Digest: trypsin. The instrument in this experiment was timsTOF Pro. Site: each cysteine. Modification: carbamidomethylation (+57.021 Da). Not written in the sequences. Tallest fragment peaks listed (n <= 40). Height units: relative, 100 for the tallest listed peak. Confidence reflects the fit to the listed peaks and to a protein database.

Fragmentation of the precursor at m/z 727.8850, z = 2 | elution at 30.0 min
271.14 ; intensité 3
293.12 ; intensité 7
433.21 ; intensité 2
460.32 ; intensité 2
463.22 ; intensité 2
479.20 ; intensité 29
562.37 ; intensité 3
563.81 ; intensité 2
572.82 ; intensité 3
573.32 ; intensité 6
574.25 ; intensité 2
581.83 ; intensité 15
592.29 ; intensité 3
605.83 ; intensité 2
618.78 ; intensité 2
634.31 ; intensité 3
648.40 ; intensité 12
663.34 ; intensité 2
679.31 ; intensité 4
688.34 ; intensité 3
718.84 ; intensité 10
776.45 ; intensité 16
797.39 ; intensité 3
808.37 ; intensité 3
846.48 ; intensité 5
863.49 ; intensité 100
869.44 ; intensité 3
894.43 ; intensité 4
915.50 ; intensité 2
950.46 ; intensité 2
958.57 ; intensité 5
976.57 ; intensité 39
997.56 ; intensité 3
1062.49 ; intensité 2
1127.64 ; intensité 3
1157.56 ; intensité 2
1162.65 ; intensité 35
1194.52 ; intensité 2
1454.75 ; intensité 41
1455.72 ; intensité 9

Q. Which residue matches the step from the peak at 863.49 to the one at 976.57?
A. The interval measures 113.08 and matches leucine or isoleucine (L/I), residue mass 113.08.

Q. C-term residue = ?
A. Lysine [K].

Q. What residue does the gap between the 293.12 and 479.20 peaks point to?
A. The gap equals 186.08 and corresponds to tryptophan (W), which has a residue mass of 186.08.

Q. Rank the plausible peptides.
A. YEWLSQSTLVTK (confidence 0.99)

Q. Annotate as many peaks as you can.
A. y4 = 460.32, y6 = 648.40, y7 = 776.45, y8 = 863.49, y9 = 976.57, y10 = 1162.65, y10^2 = 581.83, b2 = 293.12, b3 = 479.20, b5 = 679.31, y9-H2O = 958.57, y10-NH3^2 = 573.32

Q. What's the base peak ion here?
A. m/z 863.49 is due to y8, that is, the last 8 residues (SQSTLVTK), charge 1+.

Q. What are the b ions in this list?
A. b2, b3 and b5.